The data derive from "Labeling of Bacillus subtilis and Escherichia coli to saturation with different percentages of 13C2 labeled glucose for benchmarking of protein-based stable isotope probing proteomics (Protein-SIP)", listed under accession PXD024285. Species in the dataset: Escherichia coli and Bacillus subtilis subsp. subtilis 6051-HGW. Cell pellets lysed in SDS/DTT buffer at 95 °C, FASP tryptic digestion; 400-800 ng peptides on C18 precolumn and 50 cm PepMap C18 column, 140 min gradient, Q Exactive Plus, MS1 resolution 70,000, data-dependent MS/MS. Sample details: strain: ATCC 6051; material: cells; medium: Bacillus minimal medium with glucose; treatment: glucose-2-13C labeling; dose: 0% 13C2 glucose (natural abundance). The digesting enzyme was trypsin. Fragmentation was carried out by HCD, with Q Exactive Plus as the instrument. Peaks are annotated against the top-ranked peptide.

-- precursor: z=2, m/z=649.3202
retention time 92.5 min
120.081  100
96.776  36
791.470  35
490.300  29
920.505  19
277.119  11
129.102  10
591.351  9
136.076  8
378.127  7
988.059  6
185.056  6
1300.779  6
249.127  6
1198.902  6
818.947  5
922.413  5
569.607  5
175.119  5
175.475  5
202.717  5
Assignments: F immonium (120.08), y7+ (791.47), y4+ (490.30), y8+ (920.51), FE internal (277.12), y1-H2O+ (129.10), y5+ (591.35), b3+ (378.13)
What it could be:
  DDFESITPFVK, high, 90%
Elemental formula: C60H88N12O20; Calculated mass: 1296.6238 Da; Cleavages seen: 4 of 10; Protein: Carbamoyl phosphate synthase pyrimidine-specific small chain (pyrAA, P25993); Protein's organism: Bacillus subtilis; Precursor neutral mass: 1296.626 Da